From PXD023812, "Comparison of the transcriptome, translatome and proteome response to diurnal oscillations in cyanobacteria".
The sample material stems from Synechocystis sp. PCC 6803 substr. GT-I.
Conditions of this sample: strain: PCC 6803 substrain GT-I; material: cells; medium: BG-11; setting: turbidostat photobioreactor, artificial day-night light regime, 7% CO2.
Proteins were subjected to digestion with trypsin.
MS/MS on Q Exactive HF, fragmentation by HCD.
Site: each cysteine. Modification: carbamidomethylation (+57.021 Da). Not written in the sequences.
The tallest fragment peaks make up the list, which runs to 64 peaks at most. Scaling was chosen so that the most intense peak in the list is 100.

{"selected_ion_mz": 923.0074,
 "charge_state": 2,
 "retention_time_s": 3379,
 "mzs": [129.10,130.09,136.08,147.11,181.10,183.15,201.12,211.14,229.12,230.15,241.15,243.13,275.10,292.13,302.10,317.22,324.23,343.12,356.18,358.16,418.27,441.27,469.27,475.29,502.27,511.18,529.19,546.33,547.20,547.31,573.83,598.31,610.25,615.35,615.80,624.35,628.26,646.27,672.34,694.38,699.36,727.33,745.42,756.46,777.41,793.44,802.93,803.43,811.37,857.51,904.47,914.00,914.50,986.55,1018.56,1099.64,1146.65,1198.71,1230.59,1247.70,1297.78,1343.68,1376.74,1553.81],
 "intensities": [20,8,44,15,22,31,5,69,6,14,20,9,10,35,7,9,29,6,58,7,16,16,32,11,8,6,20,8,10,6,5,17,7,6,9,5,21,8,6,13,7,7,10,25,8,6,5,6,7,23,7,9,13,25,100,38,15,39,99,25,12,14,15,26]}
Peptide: (+27.99)-LVDLETKPQVFETGIK (good)
Theoretical neutral mass: 1843.9931 Da; Precursor mass error: +3.9 ppm; Cleavages seen: 12 of 15; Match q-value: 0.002; Protein: ATP synthase subunit beta (atpD, P26527); Position in protein: 129-144; Measured neutral mass: 1844.000 Da
Identified fragments: 129.10 y1-H2O | 130.09 y1-NH3 | 147.11 y1 | 241.15 b2 | 317.22 y3 | 356.18 b3 | 358.16 int DLE | 418.27 y4 | 441.27 a4 | 469.27 b4 | 547.31 y5 | 573.83 y10^2 | 598.31 b5 | 615.35 y11-H2O^2 | 624.35 y11^2 | 694.38 y6 | 699.36 b6 | 745.42 y13^2 | 793.44 y7 | 802.93 y14^2 | 803.43 y14^2+i | 904.47 y8-NH3 | 914.00 parent-H2O^2 | 914.50 parent-H2O^2+i | 1018.56 y9 | 1146.65 y10 | 1247.70 y11 | 1376.74 y12